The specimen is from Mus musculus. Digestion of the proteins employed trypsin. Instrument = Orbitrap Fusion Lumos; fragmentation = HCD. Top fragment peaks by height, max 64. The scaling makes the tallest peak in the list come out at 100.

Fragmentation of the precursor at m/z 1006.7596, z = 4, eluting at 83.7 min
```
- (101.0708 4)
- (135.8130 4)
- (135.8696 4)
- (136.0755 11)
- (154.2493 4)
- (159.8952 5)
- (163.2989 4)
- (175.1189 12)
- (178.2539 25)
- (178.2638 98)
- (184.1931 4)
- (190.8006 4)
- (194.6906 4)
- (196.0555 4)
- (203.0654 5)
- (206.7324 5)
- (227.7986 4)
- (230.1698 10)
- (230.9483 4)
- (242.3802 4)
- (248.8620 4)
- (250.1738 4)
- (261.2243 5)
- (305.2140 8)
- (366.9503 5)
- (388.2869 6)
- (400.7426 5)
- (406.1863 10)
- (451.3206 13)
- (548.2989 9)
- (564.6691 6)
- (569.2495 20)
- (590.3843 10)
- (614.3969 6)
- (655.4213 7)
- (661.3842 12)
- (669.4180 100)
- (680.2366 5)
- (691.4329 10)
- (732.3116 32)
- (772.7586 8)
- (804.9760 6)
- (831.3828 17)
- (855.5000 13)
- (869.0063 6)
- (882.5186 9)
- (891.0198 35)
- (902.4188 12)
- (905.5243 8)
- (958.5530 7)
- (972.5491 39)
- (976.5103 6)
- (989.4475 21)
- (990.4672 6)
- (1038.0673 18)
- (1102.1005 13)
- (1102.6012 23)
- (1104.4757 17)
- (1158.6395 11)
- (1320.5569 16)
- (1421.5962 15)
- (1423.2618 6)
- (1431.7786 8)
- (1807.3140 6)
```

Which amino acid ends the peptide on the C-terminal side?
Arginine [R].

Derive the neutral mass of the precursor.
A neutral mass of 4023.009 Da follows from (m/z − 1.00728) × 4.

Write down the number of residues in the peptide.
31 residues in total.

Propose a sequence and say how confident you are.
(+304.21)-ATLTVDK(+304.21)PSSTAYMQLSSLTSEDSAVYYC(+57.02)AR (0.99)

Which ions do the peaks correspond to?
y1 +R 175.1189; y3 +C(+57.02)A 406.1863; y4 +Y 569.2495; y5 +Y 732.3116; y6 +V 831.3828; y7 +A 902.4188; y8 +S 989.4475; y9 +D 1104.4757; y11 +SE 1320.5569; y12 +T 1421.5962; b3 +(+304.21)-ATL 590.3843; b4 +T 691.4329; b6 +VD 905.5243; b7^2 +K(+304.21) 669.4180; b10^2 +PSS 804.9760; b11^2 +T 855.5000; b12^2 +A 891.0198; b13^2 +Y 972.5491; b14^2 +M 1038.0673; b15^2 +Q 1102.1005; b16^2 +L 1158.6395; internal-DS 203.0654; Q immonium 101.0708; Y immonium 136.0755; intact tag 305.2140; b15^2 13C 1102.6012

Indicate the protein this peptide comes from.
Ig heavy chain V region 1-72 (Ighv1-72, P06328), residues 87 to 117; number of other genes with the same peptide: 7.

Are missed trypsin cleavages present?
No missed sites.

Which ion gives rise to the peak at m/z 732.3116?
The peak at m/z 732.3116 belongs to y5, i.e. the last 5 residues (YYCAR), charge 1+.

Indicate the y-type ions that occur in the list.
y1, y3, y4, y5, y6, y7, y8, y9, y11 and y12.